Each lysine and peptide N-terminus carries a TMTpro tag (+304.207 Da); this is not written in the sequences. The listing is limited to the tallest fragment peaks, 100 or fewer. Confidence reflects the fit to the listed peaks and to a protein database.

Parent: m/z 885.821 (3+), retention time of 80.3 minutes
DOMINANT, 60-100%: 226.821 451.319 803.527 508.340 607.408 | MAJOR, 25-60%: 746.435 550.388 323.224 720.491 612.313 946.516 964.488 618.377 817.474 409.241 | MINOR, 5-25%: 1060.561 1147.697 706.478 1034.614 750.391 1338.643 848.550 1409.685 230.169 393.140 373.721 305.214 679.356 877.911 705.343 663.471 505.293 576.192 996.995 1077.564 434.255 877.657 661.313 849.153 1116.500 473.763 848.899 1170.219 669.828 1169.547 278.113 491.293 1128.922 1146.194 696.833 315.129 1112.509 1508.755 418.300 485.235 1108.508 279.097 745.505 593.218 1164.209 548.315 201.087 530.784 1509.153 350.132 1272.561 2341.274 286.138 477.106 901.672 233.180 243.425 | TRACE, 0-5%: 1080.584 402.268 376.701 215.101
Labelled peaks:
mz,ion
451.319,y1 +K
550.388,y2 +V
663.471,y3 +L
720.491,y4 +G
848.550,y5 +Q
1034.614,y7 +DA
1147.697,y8 +I
434.255,b1 +E
505.293,b2 +A
618.377,b3 +L
746.435,b4 +Q
817.474,b5 +A
946.516,b6 +E
1060.561,b7 +N
1338.643,b9 +YD
1409.685,b10 +A
1508.755,b11 +V
286.138,internal DAV
315.129,internal AEN
350.132,internal YDA
393.140,internal NYD
305.214,intact tag
Likeliest peptide: EALQAENYDAVIDAQGLVK
Posterior probability: 0.99
Could also be: none
Modified residues: only the fixed ones
Theoretical neutral mass: 2654.4412 Da
Stretches of unproven order: Y8-D9, D13-A14

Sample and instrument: Cleavage enzyme: trypsin. Spectrometer: Orbitrap Fusion Lumos.